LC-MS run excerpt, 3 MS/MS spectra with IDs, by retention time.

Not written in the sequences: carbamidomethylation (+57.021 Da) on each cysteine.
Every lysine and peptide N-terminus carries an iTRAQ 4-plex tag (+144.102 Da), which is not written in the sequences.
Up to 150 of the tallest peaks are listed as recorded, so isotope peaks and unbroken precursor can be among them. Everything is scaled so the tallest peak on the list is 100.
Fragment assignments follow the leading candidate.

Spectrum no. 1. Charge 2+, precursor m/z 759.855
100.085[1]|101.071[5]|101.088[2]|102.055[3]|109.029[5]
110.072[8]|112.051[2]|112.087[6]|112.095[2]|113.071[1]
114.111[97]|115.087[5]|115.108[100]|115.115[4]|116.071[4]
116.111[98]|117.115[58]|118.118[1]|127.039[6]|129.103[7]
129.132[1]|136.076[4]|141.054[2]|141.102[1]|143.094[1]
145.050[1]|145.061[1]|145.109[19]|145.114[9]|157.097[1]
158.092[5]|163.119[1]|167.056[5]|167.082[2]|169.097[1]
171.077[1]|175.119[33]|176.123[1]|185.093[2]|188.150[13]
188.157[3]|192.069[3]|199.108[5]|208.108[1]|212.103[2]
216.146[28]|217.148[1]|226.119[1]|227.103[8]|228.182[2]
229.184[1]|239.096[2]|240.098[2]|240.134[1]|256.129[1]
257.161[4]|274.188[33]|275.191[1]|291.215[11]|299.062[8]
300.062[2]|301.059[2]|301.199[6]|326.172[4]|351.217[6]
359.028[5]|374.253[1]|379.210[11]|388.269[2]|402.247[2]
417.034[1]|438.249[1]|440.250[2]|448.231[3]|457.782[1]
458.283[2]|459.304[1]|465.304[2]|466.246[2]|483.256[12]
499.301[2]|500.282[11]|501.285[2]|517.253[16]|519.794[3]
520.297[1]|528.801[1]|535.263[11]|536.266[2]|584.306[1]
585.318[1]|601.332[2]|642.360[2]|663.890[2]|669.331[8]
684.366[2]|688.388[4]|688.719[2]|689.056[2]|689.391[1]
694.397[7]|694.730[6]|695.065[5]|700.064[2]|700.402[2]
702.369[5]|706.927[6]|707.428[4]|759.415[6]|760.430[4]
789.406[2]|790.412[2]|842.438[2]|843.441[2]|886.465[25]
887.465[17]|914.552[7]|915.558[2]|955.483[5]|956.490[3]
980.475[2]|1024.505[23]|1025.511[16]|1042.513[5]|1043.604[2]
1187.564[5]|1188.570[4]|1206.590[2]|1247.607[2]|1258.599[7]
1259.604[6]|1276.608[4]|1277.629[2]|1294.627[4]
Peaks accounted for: imm. E (102.055); imm. R-NH3 (112.087); reporter (114.111); reporter (115.108); reporter (115.115); reporter (116.111); reporter (117.115); reporter isotope (118.118); imm. Y (136.076); whole tag (145.109); int(PS-CO) (157.097); y1-NH3+ (158.092); int(PS-H2O) (167.082); y1+ (175.119); y1+ isotope (176.123); int(PS) (185.093); a1+ (188.150); int(TP) (199.108); b1+ (216.146); b1+ isotope (217.148); int(PE) (227.103); y2-NH3+ (257.161); y2+ (274.188); y2+ isotope (275.191); int(PEV) (326.172); a2+ (351.217); b2+ (379.210); a3+ (438.249); b3-H2O+ (448.231); b3+ (466.246); y4-NH3+ (483.256); y4+ (500.282); y4+ isotope (501.285); b4-H3PO4+ (535.263); b4-H3PO4+ isotope (536.266); y5-NH3+ (584.306); y5+ (601.332); y6-H2O+ (684.366); y6+ (702.369); y7+ (789.406); y7+ isotope (790.412); y8+ (886.465); y8+ isotope (887.465); y9-H3PO4+ (955.483); y9-H3PO4+ isotope (956.490); y10-H3PO4+ (1042.513)
Assignment: AYSS[Phospho]PSTTPEVR [98%]
Cleavages seen: 10 of 11; Residues the ladder does not order: P9-E10

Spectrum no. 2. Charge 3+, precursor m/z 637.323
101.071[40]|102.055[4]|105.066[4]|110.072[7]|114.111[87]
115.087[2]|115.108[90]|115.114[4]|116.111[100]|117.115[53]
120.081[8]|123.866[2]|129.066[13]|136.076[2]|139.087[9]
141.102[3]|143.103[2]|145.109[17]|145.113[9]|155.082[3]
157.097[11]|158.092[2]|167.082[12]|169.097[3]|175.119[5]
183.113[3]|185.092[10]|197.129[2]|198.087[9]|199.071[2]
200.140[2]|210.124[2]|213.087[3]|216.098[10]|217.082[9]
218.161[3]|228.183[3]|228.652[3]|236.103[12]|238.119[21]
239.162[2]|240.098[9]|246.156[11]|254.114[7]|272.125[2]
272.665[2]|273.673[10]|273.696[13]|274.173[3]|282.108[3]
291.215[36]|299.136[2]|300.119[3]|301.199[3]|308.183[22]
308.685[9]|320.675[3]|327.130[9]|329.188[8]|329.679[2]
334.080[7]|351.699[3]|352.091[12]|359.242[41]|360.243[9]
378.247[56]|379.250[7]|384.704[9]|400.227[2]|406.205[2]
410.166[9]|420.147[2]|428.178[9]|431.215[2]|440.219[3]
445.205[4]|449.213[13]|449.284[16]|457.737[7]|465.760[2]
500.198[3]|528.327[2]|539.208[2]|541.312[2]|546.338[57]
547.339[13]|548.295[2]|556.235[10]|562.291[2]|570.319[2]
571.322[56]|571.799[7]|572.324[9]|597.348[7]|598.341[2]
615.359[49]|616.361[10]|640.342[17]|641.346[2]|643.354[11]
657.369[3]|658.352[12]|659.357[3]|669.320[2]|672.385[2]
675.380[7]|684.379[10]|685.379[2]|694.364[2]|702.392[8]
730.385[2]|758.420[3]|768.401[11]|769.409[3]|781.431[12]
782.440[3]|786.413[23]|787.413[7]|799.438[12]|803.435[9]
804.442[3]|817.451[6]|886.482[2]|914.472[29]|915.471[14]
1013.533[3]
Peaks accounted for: imm. Q (101.071); reporter (114.111); reporter (115.108); reporter (115.114); reporter (116.111); reporter (117.115); int(PA-CO) (141.102); whole tag (145.109); int(PS-CO) (157.097); int(PS-H2O) (167.082); int(PA) (169.097); int(PS) (185.092); int(VP) (197.129); int(SQ-H2O) (198.087); int(PD) (213.087); int(SQ) (216.098); a1+ (218.161); b1+ (246.156); y4++ (273.673); y4++ isotope (274.173); int(PDS-H2O) (282.108); y1+ (291.215); int(PDS) (300.119); y5-H3PO4++ (308.183); y5-H3PO4++ isotope (308.685); int(PSS[Phospho]-H2O) (334.080); y6-H3PO4++ (351.699); int(PSS[Phospho]) (352.091); b2+ (359.242); b2+ isotope (360.243); y2+ (378.247); y2+ isotope (379.250); y7-H3PO4++ (400.227); int(PDSQ) (428.178); y7++ (449.213); y3+ (449.284); y4-H2O+ (528.327); y4+ (546.338); y4+ isotope (547.339); int(PDSQQ) (556.235); b4+ (571.322); b4+ isotope (572.324); y5-H3PO4+ (615.359); y5-H3PO4+ isotope (616.361); b5-H2O+ (640.342); b5-H2O+ isotope (641.346); b5+ (658.352); b5+ isotope (659.357); y6-H3PO4+ (702.392); a6+ (758.420); b6-H2O+ (768.401); b6-H2O+ isotope (769.409); b6+ (786.413); b6+ isotope (787.413); y7-H3PO4+ (799.438); b7+ (914.472); b7+ isotope (915.471); b8+ (1013.533)
Assignment: TLPDSQQVPSS[Phospho]PASK [98%]
Cleavages seen: 11 of 14; Source protein: Regulator of G-protein signaling 12 (Rgs12, Q8CGE9); Protein positions: 840-854; Species: Mus musculus; Residues the ladder does not order: P3-D4, P9-S11

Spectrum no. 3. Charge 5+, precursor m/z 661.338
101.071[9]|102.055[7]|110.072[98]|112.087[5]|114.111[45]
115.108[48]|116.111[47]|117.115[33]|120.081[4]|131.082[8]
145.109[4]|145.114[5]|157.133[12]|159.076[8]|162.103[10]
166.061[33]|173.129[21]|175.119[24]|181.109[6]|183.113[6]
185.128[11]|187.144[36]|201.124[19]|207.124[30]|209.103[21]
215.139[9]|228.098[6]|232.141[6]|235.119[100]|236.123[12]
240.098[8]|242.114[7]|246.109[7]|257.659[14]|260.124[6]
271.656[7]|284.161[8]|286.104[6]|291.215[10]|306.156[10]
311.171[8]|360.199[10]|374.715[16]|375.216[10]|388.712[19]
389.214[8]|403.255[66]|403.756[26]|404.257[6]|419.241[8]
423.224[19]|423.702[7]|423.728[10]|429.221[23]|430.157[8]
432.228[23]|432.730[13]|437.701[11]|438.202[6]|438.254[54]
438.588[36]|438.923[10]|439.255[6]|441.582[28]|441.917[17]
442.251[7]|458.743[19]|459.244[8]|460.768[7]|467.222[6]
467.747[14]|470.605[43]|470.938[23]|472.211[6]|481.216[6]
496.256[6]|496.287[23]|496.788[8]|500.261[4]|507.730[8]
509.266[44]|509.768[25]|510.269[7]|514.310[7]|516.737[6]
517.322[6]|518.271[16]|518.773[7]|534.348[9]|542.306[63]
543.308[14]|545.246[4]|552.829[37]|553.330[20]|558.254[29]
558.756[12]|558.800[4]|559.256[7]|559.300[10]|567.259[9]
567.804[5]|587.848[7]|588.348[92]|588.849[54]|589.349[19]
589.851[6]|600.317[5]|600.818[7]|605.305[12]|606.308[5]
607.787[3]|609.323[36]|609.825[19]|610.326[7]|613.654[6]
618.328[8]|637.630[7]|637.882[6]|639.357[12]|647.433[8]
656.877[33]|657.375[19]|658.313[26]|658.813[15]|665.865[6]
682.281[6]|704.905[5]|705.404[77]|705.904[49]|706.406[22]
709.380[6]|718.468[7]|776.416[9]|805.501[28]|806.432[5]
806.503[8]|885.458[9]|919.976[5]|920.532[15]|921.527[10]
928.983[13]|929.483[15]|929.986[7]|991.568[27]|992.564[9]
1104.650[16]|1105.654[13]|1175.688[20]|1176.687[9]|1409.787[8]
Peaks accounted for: imm. Q (101.071); imm. H (110.072); imm. R-NH3 (112.087); reporter (114.111); reporter (115.108); reporter (116.111); reporter (117.115); int(SA-CO) (131.082); whole tag (145.109); int(AL-CO) (157.133); int(SA) (159.076); int(TV-CO) (173.129); y1+ (175.119); int(HA-CO) (181.109); int(TV-H2O) (183.113); int(AL) (185.128); int(TL-CO) (187.144); int(TV) (201.124); int(PH-CO) (207.124); int(HA) (209.103); int(TL) (215.139); int(SGT-H2O) (228.098); b1+ (232.141); int(PH) (235.119); int(PH) isotope (236.123); int(SAT-H2O) (242.114); int(SGT) (246.109); int(SAT) (260.124); int(PHA) (306.156); b2+ (360.199); b6-H3PO4++ (388.712); b6-H3PO4++ isotope (389.214); y6++ (403.255); y6++ isotope (403.756); y6++ 2nd isotope (404.257); int(PHAL) (419.241); b3-H3PO4+ (429.221); b7-H3PO4++ (432.228); b7-H3PO4++ isotope (432.730); b6++ (437.701); b6++ isotope (438.202); y11+++ (438.254); y11+++ isotope (438.588); y11+++ 2nd isotope (438.923); y11+++ 3rd isotope (439.255); y7++ (460.768); b8-H3PO4++ (467.747); y12+++ (470.605); y12+++ isotope (470.938); b7-H2O++ (472.211); b7++ (481.216); y8++ (496.287); y8++ isotope (496.788); b8-H2O++ (507.730); b8++ (516.737); y3-NH3+ (517.322); b9-H3PO4++ (518.271); b9-H3PO4++ isotope (518.773); y3+ (534.348); b4-H3PO4+ (542.306); b4-H3PO4+ isotope (543.308); y9++ (552.829); y9++ isotope (553.330); b9-H2O++ (558.254); b9-H2O++ isotope (558.756); b9-H2O++ 2nd isotope (559.256); b9++ (567.259); b10-H3PO4++ (567.804); y10++ (588.348); y10++ isotope (588.849); y10++ 2nd isotope (589.349); y10++ 3rd isotope (589.851); int(PHALAD) (605.305); int(PHALAD) isotope (606.308); b10-H2O++ (607.787); b11-H3PO4++ (618.328); b5-H3PO4+ (639.357); y4+ (647.433); y11++ (656.877); y11++ isotope (657.375); b11-H2O++ (658.313); b11-H2O++ isotope (658.813); y12++ (705.404); y12++ isotope (705.904); y12++ 2nd isotope (706.406); y5+ (718.468); b6-H3PO4+ (776.416); y6+ (805.501); y14++ (806.432); y6+ isotope (806.503); y17-H2O++ (919.976); y7+ (920.532); y17++ (928.983); y17++ isotope (929.483); y17++ 2nd isotope (929.986); y8+ (991.568); y8+ isotope (992.564); y9+ (1104.650); y9+ isotope (1105.654); y10+ (1175.688); y10+ isotope (1176.687); y12+ (1409.787)
Assignment: SQS[Phospho]LPHSATVTLSGTSDPHALADSALSKR [99%]
Cleavages seen: 19 of 28; Source protein: TBC1 domain family member 22A (Tbc1d22a, Q8R5A6); Protein positions: 164-192; Species: Mus musculus; Residues the ladder does not order: S3-H6, V10-L12, S13-T15, S16-D17, S27-K28

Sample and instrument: Origin (species): Mus musculus. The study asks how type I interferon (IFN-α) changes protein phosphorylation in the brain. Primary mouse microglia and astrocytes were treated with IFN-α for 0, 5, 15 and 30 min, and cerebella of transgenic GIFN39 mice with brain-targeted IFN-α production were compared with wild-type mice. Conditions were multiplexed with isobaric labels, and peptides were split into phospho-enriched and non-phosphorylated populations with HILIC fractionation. Sample details: material: primary astrocytes; extract: singly phosphorylated peptides; fraction: 2. Protein digestion was performed with trypsin. The mass spectrometer was Q Exactive.